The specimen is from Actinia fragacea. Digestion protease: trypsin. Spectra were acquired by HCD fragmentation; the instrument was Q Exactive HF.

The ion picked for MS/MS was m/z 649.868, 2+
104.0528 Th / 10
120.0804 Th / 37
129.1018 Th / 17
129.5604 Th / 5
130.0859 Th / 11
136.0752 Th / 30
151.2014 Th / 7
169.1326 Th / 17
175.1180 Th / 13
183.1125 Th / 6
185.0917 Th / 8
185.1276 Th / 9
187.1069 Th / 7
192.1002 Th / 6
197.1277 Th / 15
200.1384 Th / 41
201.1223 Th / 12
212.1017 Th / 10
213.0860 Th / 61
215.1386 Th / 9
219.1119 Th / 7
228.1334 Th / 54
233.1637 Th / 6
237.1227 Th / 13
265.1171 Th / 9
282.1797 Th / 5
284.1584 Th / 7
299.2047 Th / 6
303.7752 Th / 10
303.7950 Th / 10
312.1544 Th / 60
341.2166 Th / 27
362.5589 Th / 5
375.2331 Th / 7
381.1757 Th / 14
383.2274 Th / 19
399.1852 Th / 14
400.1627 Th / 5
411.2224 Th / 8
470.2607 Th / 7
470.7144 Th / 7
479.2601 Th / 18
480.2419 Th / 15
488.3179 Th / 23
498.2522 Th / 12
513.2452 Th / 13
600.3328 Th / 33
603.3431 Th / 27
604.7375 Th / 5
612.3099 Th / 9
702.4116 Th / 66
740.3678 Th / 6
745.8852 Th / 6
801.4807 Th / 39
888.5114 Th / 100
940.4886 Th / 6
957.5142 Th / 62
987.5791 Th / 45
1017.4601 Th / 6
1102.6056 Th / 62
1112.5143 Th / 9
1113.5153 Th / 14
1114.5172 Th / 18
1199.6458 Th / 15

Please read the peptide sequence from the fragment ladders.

Precursor at m/z 649.868 and 2+, hence neutral mass 1297.721 Da.

y ions in order from the C-terminus, measured from water plus a proton (19.018):
y1 175.1180: +156.1002 = R
y3 375.2331: +200.1151 = a mass that would fit L/I + S, or T + V
y4 488.3179: +113.0848 = L/I
y5 603.3431: +115.0252 = D
y6 702.4116: +99.0685 = V
y7 801.4807: +99.0691 = V
y8 888.5114: +87.0307 = S
y9 987.5791: +99.0677 = V
y10 1102.6056: +115.0265 = D
Spacing between the final y ion and MH+: 196.12 = a mass that would fit P + V

b series, N-terminal residue first, counted from a proton (1.007):
b2 197.1277: +196.1204 = a mass that would fit P + V
b3 312.1544: +115.0267 = D
b4 411.2224: +99.0680 = V
b5 498.2522: +87.0298 = S

That gives <gap 196.1204>DVSVVDL<gap 200.1151>R; these steps do not settle the rest. Mass does not tell L from I, so L stands for either.

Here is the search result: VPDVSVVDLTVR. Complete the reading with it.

VP accounts for the 196.1204 gap (calc. 196.121).
TV accounts for the 200.1151 gap (calc. 200.116).
Its calculated mass is 1297.724 Da, and the precursor gives 1297.721.

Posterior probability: 0.99
Labelled peaks:
m/z 169.1326: a2
m/z 175.1180: y1
m/z 183.1125: internal TV-18
m/z 185.0917: internal PD-28
m/z 187.1069: internal VS
m/z 197.1277: b2
m/z 201.1223: internal TV
m/z 213.0860: internal PD
m/z 215.1386: internal LT
m/z 284.1584: a3
m/z 312.1544: b3
m/z 375.2331: y3
m/z 383.2274: a4
m/z 399.1852: internal PDVS
m/z 411.2224: b4
m/z 470.2607: a5
m/z 480.2419: b5-18
m/z 488.3179: y4
m/z 498.2522: b5
m/z 600.3328: y11^2
m/z 603.3431: y5
m/z 702.4116: y6
m/z 801.4807: y7
m/z 888.5114: y8
m/z 987.5791: y9
m/z 1102.6056: y10